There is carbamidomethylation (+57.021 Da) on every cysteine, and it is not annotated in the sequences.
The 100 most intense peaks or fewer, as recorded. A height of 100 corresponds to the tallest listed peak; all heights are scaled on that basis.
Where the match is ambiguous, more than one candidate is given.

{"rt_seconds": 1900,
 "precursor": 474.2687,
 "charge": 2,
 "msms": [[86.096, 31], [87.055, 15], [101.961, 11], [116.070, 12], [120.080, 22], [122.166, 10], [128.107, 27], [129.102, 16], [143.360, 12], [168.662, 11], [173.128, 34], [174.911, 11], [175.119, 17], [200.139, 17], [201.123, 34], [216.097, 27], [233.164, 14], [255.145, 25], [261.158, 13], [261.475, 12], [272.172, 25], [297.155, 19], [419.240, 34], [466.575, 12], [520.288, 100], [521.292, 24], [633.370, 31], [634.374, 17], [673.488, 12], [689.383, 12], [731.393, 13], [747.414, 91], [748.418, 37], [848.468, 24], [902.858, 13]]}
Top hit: VTNITFPR, 0.99
PTMs: none | Calculated mass: 946.5236 Da | Measured neutral mass: 946.523 Da
Matched peaks: 175.119 y1 +R, 272.172 y2 +P, 419.240 y3 +F, 520.288 y4 +T, 633.370 y5 +I, 747.414 y6 +N, 848.468 y7 +T, 201.123 b2 +VT, 255.145 y2-NH3, 297.155 b3-H2O, 173.128 a2, 216.097 internal-TN, 86.096 imm L/I, 87.055 imm N, 120.080 imm F, 521.292 y4 iso1, 634.374 y5 iso1, 748.418 y6 iso1

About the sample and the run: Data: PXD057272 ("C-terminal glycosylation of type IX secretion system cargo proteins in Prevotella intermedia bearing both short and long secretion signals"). The biological material was derived from Prevotella intermedia ATCC 25611 = DSM 20706. Sample conditions: strain: ATCC 25611; medium: brain-heart infusion and tryptic soy broth with hemin, vitamin K and cysteine; time: 24 h growth. Proteins were digested with trypsin. Mass spectrometer used: Orbitrap Fusion Lumos.